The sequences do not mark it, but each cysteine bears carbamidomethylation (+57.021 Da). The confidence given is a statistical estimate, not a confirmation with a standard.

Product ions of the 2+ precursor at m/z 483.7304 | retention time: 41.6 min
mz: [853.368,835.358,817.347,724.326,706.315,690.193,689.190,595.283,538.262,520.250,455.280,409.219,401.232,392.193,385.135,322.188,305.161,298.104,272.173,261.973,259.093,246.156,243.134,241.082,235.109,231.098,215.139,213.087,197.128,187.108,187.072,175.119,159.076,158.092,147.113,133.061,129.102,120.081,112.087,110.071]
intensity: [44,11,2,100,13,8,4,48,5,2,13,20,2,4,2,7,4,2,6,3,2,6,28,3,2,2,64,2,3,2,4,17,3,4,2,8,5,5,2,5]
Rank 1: LEEGESFR 99%
Mods: none
Precursor mass error: +0.8 ppm
Explained intensity: 84%
Backbone bonds with an ion: 7 of 7
Observed mass: 965.446 Da
Stretches of unproven order: none
Fragment assignments: immonium R-NH3 at 112.087; immonium F at 120.081; y1-NH3 at 158.092; internal EG-CO at 159.076; y1 at 175.119; internal EG at 187.072; a2 at 215.139; internal EE-CO at 231.098; internal SF at 235.109; internal EE-H2O at 241.082; b2 at 243.134; internal EE at 259.093; y2-NH3 at 305.161; y2 at 322.188; y3-NH3 at 392.193; y3 at 409.219; y4-H2O at 520.250; y4 at 538.262; y5 at 595.283; y6-H2O at 706.315; y6 at 724.326; y7-H2O at 835.358; y7 at 853.368

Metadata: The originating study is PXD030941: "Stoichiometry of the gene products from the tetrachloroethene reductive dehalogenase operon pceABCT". Sampled organism(s): Dehalobacter restrictus. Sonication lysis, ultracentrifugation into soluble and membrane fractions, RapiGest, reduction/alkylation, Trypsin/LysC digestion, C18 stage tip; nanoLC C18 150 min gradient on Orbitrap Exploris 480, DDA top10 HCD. The proteins underwent trypsin digestion. How were the spectra acquired? On Orbitrap Exploris 480, using HCD.